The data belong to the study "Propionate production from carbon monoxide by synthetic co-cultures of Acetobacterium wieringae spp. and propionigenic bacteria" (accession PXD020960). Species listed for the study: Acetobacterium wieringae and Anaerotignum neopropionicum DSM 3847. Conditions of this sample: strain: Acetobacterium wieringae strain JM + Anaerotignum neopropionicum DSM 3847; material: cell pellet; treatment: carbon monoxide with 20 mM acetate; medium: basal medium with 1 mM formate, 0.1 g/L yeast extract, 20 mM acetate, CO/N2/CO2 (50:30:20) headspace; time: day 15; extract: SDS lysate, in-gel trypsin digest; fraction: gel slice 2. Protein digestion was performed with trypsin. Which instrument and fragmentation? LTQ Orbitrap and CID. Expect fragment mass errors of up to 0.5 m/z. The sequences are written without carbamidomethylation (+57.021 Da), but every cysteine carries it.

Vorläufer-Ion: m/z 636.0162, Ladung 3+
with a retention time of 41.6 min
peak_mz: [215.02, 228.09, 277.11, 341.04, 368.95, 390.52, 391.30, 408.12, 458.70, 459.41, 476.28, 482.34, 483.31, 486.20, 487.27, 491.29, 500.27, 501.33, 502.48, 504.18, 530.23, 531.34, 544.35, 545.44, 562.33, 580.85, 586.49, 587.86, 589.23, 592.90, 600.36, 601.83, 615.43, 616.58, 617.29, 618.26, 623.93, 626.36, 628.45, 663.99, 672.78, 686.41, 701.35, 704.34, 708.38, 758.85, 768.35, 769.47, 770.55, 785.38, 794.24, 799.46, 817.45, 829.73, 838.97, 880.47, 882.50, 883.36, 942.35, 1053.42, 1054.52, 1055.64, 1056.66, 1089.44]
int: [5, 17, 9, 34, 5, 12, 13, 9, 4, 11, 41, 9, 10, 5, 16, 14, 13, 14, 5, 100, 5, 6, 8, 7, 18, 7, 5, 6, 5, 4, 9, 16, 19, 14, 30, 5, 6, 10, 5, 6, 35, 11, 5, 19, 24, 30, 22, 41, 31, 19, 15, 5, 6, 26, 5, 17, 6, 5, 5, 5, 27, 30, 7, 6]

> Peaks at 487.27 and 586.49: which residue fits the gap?
That is a gap of 99.22, so it matches valine (V) (residue mass 99.07).

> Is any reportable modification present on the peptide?
The answer is no.

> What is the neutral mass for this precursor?
It is 1905.027 Da, since (m/z − 1.00728) × 3 gives that value.

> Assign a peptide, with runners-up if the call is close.
TQEQVDKIFLAAATAATK
How sure: 99%

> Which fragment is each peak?
y5: 491.29
y6: 562.33
y8: 704.34
y9: 817.45
y16^2: 838.97
b4: 487.27
b5: 586.49
b6: 701.35
b8: 942.35
b9: 1089.44
b10^2: 601.83
b12^2: 672.78
b13^2: 708.38
b14^2: 758.85
b15^2: 794.24
b17^2: 880.47
y6-H2O: 544.35
y7-H2O: 615.43
y8-H2O: 686.41
y9-H2O: 799.46
b3-H2O: 341.04
b10-H2O^2: 592.90
b11-H2O^2: 628.45
b12-H2O^2: 663.99
b15-H2O^2: 785.38

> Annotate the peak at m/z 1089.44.
For m/z 1089.44, the assignment is b9: the first 9 residues (TQEQVDKIF), charge 1+.

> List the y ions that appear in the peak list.
y5, y6, y8, y9 and y16.

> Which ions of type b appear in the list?
b4, b5, b6, b8, b9, b10, b12, b13, b14, b15 and b17.

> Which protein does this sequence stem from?
Aldehyde-alcohol dehydrogenase (adhE, A0A136WFY6, Anaerotignum neopropionicum), residues 43 to 60.